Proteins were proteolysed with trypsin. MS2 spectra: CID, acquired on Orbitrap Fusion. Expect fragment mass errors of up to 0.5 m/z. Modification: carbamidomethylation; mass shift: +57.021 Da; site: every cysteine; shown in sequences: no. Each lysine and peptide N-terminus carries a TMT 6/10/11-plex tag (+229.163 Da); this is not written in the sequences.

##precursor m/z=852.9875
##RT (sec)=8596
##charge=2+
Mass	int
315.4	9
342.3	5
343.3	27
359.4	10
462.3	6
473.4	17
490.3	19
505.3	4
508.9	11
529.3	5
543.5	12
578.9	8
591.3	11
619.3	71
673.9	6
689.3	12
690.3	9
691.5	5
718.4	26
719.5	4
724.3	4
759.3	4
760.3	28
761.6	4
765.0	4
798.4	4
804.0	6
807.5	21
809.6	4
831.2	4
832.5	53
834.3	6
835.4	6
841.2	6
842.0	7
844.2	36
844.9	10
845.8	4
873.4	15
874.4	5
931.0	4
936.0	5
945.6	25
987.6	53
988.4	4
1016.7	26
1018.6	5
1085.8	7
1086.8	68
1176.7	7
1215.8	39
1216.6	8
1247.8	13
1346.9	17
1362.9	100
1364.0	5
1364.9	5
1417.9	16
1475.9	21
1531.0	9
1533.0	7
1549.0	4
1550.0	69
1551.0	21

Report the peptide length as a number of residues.
A total of 13 residues.

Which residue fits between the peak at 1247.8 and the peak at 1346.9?
The separation is 99.1, consistent with valine (V) at residue mass 99.1.

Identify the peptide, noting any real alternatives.
  LFEVNLACAVALR (99%)

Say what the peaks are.
y3 +ALR (359.4), y5 +AV (529.3), y6 +C (689.3), y7 +A (760.3), y8 +L (873.4), y9 +N (987.6), y10 +V (1086.8), y11 +E (1215.8), y12 +F (1362.9), b1 +L (343.3), b2 +F (490.3), b3 +E (619.3), b4 +V (718.4), b5 +N (832.5), b6 +L (945.6), b7 +A (1016.7), b8 +C (1176.7), b9 +A (1247.8), b10 +V (1346.9), b11 +A (1417.9), b12 +L (1531.0), y3-NH3 (342.3), a1 (315.4), a2 (462.3), a3 (591.3), prec-H2O++ (844.2), prec-NH3++ (844.9), b4 M+1 (719.5), y8 M+1 (874.4), y9 M+1 (988.4), y12 M+1 (1364.0)

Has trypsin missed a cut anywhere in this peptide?
Zero.